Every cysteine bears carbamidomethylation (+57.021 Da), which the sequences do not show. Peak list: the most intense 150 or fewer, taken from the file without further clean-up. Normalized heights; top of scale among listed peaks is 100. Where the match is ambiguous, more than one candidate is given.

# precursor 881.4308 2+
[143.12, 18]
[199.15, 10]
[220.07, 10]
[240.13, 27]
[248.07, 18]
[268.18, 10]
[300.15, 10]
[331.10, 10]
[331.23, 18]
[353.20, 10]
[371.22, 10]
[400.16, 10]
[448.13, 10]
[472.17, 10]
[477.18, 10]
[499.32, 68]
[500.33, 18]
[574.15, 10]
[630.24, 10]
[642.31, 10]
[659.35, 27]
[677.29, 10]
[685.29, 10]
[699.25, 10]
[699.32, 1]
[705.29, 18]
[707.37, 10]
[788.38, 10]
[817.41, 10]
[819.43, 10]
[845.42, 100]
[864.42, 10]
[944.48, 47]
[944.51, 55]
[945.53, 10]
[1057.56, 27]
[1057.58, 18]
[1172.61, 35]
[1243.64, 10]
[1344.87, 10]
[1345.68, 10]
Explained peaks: 331.23 -> y3, 499.32 -> y5, 659.35 -> y6, 788.38 -> y7, 845.42 -> y8, 944.48 -> y9, 1057.58 -> y10, 1172.61 -> y11, 1243.64 -> y12, 705.29 -> b7, 642.31 -> y6-NH3, 240.13 -> b3-H2O, 400.16 -> b4-H2O, 143.12 -> a2, 677.29 -> a7, 220.07 -> internal-SC-CO, 248.07 -> internal-SC
Top candidate: GISCTADIVGECPAALK (prob. 0.99)
Precursor error: +1.9 ppm
Backbone bonds with an ion: 9 of 16
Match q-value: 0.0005
Neutral mass: 1760.847 Da

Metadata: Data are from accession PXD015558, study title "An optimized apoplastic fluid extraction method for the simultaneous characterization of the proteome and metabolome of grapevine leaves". The sample is from Vitis vinifera. The study optimises a vacuum-infiltration-centrifugation method to extract apoplastic fluid from grapevine leaves for simultaneous proteome and metabolome profiling. Two cultivars, Trincadeira and Regent, were sampled from clonal plants. Proteins were fractionated by 1D gel and digested in-gel. Recorded for this sample: material: leaf apoplastic fluid; extract: apoplastic proteins, methanol/ammonium acetate precipitated, in-gel trypsin digest. Digestion was done with trypsin. MS/MS acquired on TripleTOF 6600.